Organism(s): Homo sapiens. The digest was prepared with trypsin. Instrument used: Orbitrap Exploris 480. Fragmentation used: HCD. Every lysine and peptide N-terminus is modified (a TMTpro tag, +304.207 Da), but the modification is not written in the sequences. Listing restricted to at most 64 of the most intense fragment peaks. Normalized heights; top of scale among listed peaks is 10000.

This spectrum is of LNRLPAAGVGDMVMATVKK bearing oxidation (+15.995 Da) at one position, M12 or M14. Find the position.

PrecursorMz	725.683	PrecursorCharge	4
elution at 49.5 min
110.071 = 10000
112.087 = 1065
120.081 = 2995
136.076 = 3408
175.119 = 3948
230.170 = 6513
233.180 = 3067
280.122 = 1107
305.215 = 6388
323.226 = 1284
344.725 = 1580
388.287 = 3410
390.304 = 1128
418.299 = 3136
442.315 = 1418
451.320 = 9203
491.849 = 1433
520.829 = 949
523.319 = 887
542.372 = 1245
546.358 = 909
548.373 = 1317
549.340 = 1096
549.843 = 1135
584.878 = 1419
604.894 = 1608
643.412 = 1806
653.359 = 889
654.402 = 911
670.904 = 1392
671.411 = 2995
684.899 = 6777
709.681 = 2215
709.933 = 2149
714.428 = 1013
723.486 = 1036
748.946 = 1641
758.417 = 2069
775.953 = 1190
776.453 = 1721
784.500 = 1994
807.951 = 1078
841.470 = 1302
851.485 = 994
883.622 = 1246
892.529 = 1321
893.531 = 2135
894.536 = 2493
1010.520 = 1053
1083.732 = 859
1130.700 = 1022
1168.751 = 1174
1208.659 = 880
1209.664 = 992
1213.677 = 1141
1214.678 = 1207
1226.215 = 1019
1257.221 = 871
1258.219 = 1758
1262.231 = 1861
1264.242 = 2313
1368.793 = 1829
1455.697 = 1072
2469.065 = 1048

With the modification on M12 there is a fit to y6 2+ at 643.412, b12 2+ at 758.417 and b13 2+ at 807.951; with it on M14 there is not. Modified at M12: LNRLPAAGVGDM(ox)VMATVKK.

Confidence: firm
Fragment matches:
112.087 imm R-NH3
305.215 cleaved tag
344.725 b3 2+
390.304 a1
418.299 b1
442.315 y2 2+
451.320 y1
491.849 y3 2+
520.829 b7 2+
542.372 y4 2+
549.340 b8 2+
549.843 b8 2+ isotope
643.412 y6 2+
671.411 b3-NH3
684.899 b11 2+
709.681 parent-CH4SO 4+
709.933 parent-CH4SO 4+ isotope
758.417 b12 2+
784.500 b4-NH3
807.951 b13 2+
883.622 y2
1083.732 y4
1368.793 b11